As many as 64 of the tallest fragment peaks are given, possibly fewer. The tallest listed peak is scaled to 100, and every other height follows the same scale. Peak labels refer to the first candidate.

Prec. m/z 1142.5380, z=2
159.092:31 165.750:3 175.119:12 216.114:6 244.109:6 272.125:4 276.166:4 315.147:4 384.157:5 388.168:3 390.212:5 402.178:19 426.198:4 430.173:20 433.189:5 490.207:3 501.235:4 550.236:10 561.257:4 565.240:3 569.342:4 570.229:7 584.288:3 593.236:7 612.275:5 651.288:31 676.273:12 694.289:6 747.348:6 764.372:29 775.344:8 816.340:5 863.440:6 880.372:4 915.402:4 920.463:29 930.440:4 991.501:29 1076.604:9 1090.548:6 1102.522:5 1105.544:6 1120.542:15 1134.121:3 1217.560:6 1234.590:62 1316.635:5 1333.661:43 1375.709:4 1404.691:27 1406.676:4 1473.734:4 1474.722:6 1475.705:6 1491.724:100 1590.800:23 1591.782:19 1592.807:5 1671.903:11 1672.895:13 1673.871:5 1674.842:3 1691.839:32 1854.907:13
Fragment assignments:
m/z 159.092: Imm-W
m/z 175.119: y1
m/z 216.114: int GW-CO
m/z 244.109: int GW
m/z 276.166: y2
m/z 315.147: int AGW
m/z 390.212: y3
m/z 402.178: a4
m/z 430.173: b4
m/z 550.236: y4
m/z 565.240: a5
m/z 593.236: b5
m/z 651.288: y5
m/z 676.273: b6-H2O
m/z 694.289: b6
m/z 747.348: y6-NH3
m/z 764.372: y6
m/z 775.344: b7-H2O
m/z 863.440: y7
m/z 920.463: y8
m/z 991.501: y9
m/z 1120.542: y10
m/z 1217.560: y11-NH3
m/z 1234.590: y11
m/z 1316.635: y12-NH3
m/z 1333.661: y12
m/z 1404.691: y13
m/z 1491.724: y14
m/z 1590.800: y15
m/z 1691.839: y16
m/z 1854.907: y17
Assignment: DAGWYTVSAVNEAGVITC[+57.0215]NTR
Match confidence: confident
Competing matches: none
Modifications: carbamidomethylation on C18
Calculated mass: 2283.0590 Da
Error: +1.1 ppm
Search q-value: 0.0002
Neutral mass: 2283.061 Da
Order not shown by the fragments: D1-W4

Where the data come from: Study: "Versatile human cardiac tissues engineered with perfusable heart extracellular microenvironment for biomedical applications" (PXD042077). The analysed material came from Sus scrofa domesticus. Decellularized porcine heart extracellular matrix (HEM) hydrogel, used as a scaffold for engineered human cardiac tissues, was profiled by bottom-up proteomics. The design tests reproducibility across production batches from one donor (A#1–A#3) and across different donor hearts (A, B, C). Conditions of this sample: material: decellularized heart extracellular matrix hydrogel. Protease for the digest: trypsin. The spectra come from Q Exactive HF, and fragmentation was by HCD.